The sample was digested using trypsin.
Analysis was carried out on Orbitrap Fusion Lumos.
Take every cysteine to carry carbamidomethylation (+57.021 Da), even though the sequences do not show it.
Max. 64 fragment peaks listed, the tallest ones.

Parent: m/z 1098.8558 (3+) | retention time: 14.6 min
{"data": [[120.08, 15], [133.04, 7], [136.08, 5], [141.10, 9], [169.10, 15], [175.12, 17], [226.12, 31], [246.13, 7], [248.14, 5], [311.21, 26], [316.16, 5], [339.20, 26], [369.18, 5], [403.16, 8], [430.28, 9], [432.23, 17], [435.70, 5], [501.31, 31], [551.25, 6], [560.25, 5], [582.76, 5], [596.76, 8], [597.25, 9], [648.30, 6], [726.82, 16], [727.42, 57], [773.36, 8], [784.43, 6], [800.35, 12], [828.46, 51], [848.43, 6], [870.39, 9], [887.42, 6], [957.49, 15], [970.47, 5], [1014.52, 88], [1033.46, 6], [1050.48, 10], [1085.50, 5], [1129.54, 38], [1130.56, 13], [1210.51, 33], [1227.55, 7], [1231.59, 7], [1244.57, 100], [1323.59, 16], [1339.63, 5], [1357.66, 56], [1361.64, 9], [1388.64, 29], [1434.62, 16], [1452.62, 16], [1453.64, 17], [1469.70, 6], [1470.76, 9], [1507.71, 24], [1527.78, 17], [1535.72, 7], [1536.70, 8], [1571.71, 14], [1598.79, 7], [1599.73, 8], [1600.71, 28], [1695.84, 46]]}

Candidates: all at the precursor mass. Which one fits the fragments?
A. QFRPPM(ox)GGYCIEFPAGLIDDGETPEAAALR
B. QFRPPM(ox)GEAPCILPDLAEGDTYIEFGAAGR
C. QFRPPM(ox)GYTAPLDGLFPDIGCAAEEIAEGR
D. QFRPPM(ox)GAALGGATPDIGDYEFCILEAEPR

A fits best. b and y ions matched to peaks: 25 for A, 3 for B, 3 for C and 3 for D.

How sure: 0.99
Assigned peaks: immonium F 120.08; immonium C(cam) 133.04; immonium Y 136.08; internal PA-CO 141.10; internal PA 169.10; y(1) 175.12; internal PAG 226.12; a(2) 248.14; internal FPA 316.16; internal PAGL 339.20; y(4) 430.28; b(3) 432.23; b(8)-NH3(2+) 435.70; y(5) 501.31; b(10)-H2O(2+) 596.76; b(10)-NH3(2+) 597.25; b(12)(2+) 726.82; y(7) 727.42; b(6) 773.36; b(13)(2+) 800.35; y(8) 828.46; y(17)(2+) 848.43; b(8)-NH3 870.39; b(8) 887.42; y(9) 957.49; y(10) 1014.52; b(9)-NH3 1033.46; b(9) 1050.48; y(11) 1129.54; b(10) 1210.51; y(12)-NH3 1227.55; y(12) 1244.57; b(11) 1323.59; y(13)-H2O 1339.63; y(13) 1357.66; b(25)-H2O(2+) 1388.64; b(12)-H2O 1434.62; b(12) 1452.62; y(14) 1470.76; y(15) 1527.78; a(13) 1571.71; y(16) 1598.79; b(13) 1599.73; y(17) 1695.84